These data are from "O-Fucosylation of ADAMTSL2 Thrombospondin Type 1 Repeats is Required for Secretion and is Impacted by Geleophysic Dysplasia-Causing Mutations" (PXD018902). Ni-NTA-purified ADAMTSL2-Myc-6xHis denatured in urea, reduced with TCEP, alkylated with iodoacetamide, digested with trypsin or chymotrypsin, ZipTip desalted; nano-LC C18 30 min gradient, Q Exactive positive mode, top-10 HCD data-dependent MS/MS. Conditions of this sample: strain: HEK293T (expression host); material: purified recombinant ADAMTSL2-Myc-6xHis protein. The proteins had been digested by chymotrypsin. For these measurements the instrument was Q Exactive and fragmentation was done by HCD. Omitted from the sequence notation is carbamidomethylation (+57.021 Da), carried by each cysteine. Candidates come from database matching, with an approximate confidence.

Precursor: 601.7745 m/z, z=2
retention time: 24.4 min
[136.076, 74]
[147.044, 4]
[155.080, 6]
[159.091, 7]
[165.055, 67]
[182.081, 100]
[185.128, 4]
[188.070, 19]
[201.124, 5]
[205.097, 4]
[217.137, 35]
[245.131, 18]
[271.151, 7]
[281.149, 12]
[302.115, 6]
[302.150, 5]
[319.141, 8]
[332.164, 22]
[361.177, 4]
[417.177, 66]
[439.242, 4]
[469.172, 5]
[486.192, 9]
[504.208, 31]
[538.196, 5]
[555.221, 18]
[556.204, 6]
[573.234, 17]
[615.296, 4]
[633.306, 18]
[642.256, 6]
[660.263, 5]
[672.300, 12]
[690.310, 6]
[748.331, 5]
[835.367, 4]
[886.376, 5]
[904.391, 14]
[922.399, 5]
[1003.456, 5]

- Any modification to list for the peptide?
  No modifications to list.

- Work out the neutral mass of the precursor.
  1201.534 Da, found by subtracting 1.00728 from the m/z and multiplying the difference by 2.

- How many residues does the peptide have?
  It contains 11 residues.

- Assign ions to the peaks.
  182.081 (y(1) +Y), 281.149 (y(2) +V), 245.131 (b(2) +ML), 332.164 (b(3) +S), 633.306 (b(6) +PGF), 748.331 (b(7) +D), 835.367 (b(8) +S), 922.399 (b(9) +S), 615.296 (b(6)-H2O), 904.391 (b(9)-H2O), 1003.456 (b(10)-H2O), 217.137 (a(2)), 155.080 (internal PG), 201.124 (internal LS), 205.097 (internal GF), 302.150 (internal PGF), 417.177 (internal PGFD), 504.208 (internal PGFDS), 136.076 (Y immonium)

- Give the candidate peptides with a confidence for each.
  - MLSPGFDSSVY, probability 0.99

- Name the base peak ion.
  The signal at m/z 182.081 corresponds to y(1), namely the last residue (Y), charge 1+.

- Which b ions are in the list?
  b2, b3, b6, b7, b8 and b9.

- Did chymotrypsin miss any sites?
  2 (after L2 and F6).